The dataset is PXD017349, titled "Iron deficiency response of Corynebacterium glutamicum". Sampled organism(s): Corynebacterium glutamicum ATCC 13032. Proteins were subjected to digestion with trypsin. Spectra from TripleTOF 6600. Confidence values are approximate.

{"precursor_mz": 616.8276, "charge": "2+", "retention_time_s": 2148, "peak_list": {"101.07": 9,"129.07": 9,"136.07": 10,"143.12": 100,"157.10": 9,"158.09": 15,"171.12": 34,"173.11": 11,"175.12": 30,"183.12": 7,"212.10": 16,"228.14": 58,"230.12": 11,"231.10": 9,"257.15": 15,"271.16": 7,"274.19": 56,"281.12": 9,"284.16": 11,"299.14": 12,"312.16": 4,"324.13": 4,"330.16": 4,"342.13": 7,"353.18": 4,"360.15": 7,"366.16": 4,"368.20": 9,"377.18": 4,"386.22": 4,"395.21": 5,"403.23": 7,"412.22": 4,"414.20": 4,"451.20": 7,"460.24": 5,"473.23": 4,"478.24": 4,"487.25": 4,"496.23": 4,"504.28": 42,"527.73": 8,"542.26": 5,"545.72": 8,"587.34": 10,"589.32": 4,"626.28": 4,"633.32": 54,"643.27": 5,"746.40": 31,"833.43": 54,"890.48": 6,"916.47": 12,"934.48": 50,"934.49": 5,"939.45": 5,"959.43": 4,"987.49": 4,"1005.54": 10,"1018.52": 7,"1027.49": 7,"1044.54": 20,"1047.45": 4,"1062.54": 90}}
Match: AVGATSIETEVR - 99%
Precursor mass error: -0.1 ppm; Share of listed intensity explained: 69%; Cleavages seen: 10 of 11; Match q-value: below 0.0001; Neutral mass: 1231.641 Da
Peak assignments: a2 at 143.12, int. VG at 157.10, y1-NH3 at 158.09, b2 at 171.12, y1 at 175.12, b3 at 228.14, y2 at 274.19, int. SIE-H2O at 312.16, int. SIE at 330.16, y3 at 403.23, int. IETE at 473.23, b6 at 487.25, y4 at 504.28, y5 at 633.32, y6 at 746.40, y7 at 833.43, y8-H2O at 916.47, y8 at 934.48, y10-H2O at 1044.54, y10 at 1062.54